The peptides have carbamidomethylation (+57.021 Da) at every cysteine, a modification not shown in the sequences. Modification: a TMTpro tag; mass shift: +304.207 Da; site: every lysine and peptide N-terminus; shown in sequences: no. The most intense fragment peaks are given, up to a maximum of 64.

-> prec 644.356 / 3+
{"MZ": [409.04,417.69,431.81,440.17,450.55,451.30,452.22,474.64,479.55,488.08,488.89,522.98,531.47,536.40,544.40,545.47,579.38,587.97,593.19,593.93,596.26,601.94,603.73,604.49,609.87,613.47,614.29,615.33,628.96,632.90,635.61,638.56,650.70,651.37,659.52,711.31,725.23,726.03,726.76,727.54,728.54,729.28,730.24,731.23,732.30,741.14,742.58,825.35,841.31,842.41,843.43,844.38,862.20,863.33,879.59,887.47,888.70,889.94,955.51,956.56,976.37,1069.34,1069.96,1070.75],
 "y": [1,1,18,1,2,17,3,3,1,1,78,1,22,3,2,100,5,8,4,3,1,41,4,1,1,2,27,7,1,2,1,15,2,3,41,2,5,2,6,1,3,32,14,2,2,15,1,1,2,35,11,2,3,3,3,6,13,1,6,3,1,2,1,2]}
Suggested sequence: QYEHNIIN[Deamidated]YK
Probability correct: 98%
Mods: deamidation on N8; Molecular formula: C76[13C]14H137N17[15N]4O25; Theoretical neutral mass: 1930.0446 Da; Explained intensity: 78%; Species: Homo sapiens; Precursor neutral mass: 1930.046 Da
What each peak is: 451.30 y1, 614.29 y2, 729.28 y3, 842.41 y4, 955.51 y5, 603.73 y7^2, 725.23 b3, 431.81 b4^2, 488.89 b5^2, 545.47 b6^2, 601.94 b7^2, 659.52 b8^2, 741.14 b9^2 or y9-18^2, 638.56 prec-18^3, 452.22 y1 isotope, 615.33 y2 isotope, 726.03 b3 isotope, 730.24 y3 isotope, 843.43 y4 isotope, 956.56 y5 isotope

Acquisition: Taxon: Homo sapiens. Protease used: trypsin. MS/MS on Orbitrap Fusion Lumos, fragmentation by CID. Fragment m/z values are accurate only to about 0.5.